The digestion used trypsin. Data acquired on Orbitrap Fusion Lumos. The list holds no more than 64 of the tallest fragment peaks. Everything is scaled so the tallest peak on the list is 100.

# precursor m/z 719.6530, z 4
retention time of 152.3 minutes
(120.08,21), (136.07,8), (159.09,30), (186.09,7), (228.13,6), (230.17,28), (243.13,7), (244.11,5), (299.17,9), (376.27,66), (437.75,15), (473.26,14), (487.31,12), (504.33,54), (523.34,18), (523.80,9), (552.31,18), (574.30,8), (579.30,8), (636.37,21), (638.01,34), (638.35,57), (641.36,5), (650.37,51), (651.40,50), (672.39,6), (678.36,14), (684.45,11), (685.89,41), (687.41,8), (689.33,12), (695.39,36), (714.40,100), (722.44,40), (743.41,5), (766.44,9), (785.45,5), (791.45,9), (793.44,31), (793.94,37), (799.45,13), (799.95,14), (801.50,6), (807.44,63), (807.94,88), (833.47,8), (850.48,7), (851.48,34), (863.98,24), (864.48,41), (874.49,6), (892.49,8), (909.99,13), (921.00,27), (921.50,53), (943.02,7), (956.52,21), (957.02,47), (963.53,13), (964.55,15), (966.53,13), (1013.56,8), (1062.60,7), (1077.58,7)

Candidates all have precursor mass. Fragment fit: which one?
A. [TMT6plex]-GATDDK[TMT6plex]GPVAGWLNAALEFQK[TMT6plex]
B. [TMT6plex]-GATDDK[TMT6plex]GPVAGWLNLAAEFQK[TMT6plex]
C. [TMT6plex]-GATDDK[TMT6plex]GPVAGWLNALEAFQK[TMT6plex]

Option C.

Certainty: 0.99
Identified fragments:
ion	m/z
y1	376.27
y2	504.33
y3	651.40
y4	722.44
y5	851.48
b4	574.30
b5	689.33
b6++	523.80
b7++	552.31
b9++	650.37
b10++	685.89
b11++	714.40
b12++	807.44
b13++	863.98
b14++	921.00
b15++	956.52
b17++	1077.58
y2-NH3	487.31
y5-H2O	833.47
b9-H2O++	641.36
internal NA	186.09
internal LN	228.13
internal LE	243.13
internal GW	244.11
internal LNA	299.17
Imm-F	120.08
Imm-W	159.09
intact tag	230.17
b12++ 13C	807.94
b13++ 13C	864.48
b14++ 13C	921.50
b15++ 13C	957.02